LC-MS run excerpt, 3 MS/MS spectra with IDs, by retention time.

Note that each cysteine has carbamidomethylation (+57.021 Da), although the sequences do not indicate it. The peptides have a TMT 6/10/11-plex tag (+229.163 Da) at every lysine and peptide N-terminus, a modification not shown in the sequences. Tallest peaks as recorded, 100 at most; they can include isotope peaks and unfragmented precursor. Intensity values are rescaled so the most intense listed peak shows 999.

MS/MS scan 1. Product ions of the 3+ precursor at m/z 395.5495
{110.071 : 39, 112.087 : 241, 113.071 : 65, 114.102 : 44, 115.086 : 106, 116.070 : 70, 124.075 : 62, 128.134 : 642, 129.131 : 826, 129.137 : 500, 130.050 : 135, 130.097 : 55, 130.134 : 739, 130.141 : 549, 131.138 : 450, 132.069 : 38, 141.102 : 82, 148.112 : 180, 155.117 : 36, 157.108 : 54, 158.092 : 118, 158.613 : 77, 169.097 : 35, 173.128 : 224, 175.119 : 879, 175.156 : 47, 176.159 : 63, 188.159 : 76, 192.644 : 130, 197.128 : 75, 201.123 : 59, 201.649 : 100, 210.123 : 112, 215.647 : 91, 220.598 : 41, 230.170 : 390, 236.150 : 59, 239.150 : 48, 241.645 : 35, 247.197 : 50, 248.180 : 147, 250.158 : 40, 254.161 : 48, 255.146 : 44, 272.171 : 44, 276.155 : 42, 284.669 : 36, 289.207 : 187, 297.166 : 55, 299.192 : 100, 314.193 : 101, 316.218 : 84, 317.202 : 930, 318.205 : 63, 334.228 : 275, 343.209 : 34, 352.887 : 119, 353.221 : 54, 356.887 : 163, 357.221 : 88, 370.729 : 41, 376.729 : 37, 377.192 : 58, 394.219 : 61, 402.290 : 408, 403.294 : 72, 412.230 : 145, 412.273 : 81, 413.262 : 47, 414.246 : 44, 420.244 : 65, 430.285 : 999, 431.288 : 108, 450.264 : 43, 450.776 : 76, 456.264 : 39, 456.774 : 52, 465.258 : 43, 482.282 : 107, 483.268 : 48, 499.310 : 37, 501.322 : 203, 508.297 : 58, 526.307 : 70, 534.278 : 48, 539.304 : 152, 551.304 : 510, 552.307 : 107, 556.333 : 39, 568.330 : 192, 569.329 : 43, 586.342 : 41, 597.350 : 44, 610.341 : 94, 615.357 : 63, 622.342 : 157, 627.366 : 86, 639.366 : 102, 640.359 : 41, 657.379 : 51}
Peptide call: SIASS[Phospho]VRR
Certainty: 95%
Marked peaks:
  175.119 y1 +R
  215.647 y3^2 +VR
  317.202 b1 +S
  430.285 b2 +I
  501.322 b3 +A
  157.108 y1-18
  158.092 y1-17
  314.193 y2-17
  413.262 y3-17
  499.310 y4-98
  250.158 y4-98^2
  586.342 y5-98
  412.273 b2-18
  657.379 b5-98
  456.774 b7-98^2
  289.207 a1
  402.290 a2
  112.087 R-17 immonium
  230.170 whole tag
  128.134 reporter ion
  129.131 reporter ion
  129.137 reporter ion
  130.134 reporter ion
  130.141 reporter ion
  131.138 reporter ion
  318.205 b1 13C
  403.294 a2 13C
  431.288 b2 13C

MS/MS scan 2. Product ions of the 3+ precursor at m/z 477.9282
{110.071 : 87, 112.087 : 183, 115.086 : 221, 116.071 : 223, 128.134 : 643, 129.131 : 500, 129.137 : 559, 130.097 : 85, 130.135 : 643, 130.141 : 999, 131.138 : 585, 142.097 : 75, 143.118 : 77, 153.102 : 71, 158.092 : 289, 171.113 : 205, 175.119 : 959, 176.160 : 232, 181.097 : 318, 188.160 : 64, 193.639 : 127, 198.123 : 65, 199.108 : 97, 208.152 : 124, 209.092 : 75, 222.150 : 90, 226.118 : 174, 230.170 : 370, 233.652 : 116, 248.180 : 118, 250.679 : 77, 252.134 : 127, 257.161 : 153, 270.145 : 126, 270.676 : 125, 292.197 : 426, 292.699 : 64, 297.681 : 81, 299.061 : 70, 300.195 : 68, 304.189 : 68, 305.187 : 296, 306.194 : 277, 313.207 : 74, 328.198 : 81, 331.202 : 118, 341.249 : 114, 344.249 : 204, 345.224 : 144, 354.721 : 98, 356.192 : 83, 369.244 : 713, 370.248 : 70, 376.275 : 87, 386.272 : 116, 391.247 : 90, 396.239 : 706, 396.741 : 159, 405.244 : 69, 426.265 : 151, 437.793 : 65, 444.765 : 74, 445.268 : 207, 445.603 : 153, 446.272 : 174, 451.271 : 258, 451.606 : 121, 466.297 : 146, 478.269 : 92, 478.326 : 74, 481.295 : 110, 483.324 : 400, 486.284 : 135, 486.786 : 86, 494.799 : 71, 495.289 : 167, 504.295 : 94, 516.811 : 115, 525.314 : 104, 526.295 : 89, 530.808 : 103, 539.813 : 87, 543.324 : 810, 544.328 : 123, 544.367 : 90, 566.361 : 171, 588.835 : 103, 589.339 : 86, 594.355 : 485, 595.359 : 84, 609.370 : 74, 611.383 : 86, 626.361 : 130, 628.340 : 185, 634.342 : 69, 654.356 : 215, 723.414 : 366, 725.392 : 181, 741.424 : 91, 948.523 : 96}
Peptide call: RPQPT[Phospho]PTAVR
Certainty: 99%
Marked peaks:
  175.119 y1 +R
  345.224 y3 +AV
  543.324 y5 +PT
  386.272 b1 +R
  193.639 b1^2
  483.324 b2 +P
  611.383 b3 +Q
  306.194 b3^2
  354.721 b4^2 +P
  158.092 y1-17
  257.161 y2-17
  328.198 y3-17
  525.314 y5-18
  526.295 y5-17
  626.361 y6-98
  723.414 y7-98
  948.523 y9-98
  466.297 b2-17
  233.652 b2-17^2
  594.355 b3-17
  297.681 b3-17^2
  396.239 b5-98^2
  444.765 b6-98^2
  495.289 b7-98^2
  530.808 b8-98^2
  445.268 p-98^3
  143.118 internal AV-28
  171.113 internal AV
  181.097 internal PT-18
  198.123 internal PQ-28
  199.108 internal PT
  226.118 internal PQ
  252.134 internal PTA-18
  270.145 internal PTA
  112.087 R-17 immonium
  230.170 whole tag
  128.134 reporter ion
  129.131 reporter ion
  129.137 reporter ion
  130.135 reporter ion
  130.141 reporter ion
  131.138 reporter ion
  396.741 b5-98^2 13C
  445.603 p-98^3 13C
  544.328 y5 13C
  595.359 b3-17 13C

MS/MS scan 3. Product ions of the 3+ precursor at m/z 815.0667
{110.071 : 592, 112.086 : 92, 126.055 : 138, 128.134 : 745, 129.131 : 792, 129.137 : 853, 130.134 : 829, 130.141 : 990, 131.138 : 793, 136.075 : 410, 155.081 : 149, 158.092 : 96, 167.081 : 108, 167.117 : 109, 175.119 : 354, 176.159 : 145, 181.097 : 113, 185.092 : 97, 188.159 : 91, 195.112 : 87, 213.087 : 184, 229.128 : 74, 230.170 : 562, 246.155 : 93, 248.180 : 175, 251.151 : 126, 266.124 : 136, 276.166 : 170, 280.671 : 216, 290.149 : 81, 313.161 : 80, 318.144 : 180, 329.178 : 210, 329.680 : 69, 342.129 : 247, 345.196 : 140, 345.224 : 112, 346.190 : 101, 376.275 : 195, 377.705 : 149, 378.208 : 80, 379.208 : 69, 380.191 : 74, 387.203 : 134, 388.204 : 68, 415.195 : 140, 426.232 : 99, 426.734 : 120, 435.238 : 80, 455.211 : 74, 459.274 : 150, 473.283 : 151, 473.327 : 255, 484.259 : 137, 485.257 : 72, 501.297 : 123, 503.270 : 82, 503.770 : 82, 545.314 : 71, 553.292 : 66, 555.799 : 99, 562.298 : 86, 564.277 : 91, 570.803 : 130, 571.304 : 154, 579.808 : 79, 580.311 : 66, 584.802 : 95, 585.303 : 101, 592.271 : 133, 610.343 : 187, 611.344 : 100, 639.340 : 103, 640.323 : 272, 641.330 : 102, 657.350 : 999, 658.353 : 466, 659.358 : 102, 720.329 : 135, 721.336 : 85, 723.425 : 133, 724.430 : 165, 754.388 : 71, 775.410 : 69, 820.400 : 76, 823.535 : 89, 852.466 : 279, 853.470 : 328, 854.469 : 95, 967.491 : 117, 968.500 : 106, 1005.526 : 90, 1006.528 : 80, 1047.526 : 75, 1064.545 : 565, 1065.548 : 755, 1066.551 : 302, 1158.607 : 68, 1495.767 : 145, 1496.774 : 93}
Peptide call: DRSS[Phospho]PPPGYIPDELHQVAR
Certainty: 95%
Marked peaks:
  175.119 y1 +R
  246.155 y2 +A
  345.224 y3 +V
  473.283 y4 +Q
  610.343 y5 +H
  723.425 y6 +L
  852.466 y7 +E
  426.734 y7^2
  967.491 y8 +D
  1064.545 y9 +P
  345.196 b1 +D
  501.297 b2 +R
  251.151 b2^2
  158.092 y1-17
  229.128 y2-17
  1047.526 y9-17
  571.304 b3-17
  657.350 b4-98
  329.178 b4-98^2
  377.705 b5-98^2
  426.232 b6-98^2
  1005.526 b8-98
  503.270 b8-98^2
  584.802 b9-98^2
  155.081 internal PG
  167.117 internal PP-28
  185.092 internal PD-28
  195.112 internal PP
  213.087 internal PD
  266.124 internal HQ
  318.144 internal PGY
  342.129 internal PDE
  379.208 internal LHQ
  380.191 internal ELH
  415.195 internal PPGY
  455.211 internal IPDE
  592.271 internal PDELH
  720.329 internal PDELHQ
  110.071 H immonium
  112.086 R-17 immonium
  136.075 Y immonium
  230.170 whole tag
  128.134 reporter ion
  129.131 reporter ion
  129.137 reporter ion
  130.134 reporter ion
  130.141 reporter ion
  131.138 reporter ion
  329.680 b4-98^2 13C
  378.208 b5-98^2 13C
  503.770 b8-98^2 13C
  585.303 b9-98^2 13C
  611.344 y5 13C
  658.353 b4-98 13C
  659.358 b4-98 13C2
  721.336 internal PDELHQ 13C
  968.500 y8 13C
  1006.528 b8-98 13C

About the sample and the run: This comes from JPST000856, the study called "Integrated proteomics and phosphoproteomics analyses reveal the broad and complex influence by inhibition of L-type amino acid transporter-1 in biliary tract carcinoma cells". The sample material stems from Homo sapiens. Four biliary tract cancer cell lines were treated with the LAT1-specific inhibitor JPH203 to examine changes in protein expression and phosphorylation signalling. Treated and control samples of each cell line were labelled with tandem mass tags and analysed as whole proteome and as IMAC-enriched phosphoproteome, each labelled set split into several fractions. The sample: strain: KKU-100; material: biliary tract cancer cells; extract: IMAC phosphopeptide enrichment. The proteins had been digested by trypsin. MS/MS acquired on Q Exactive.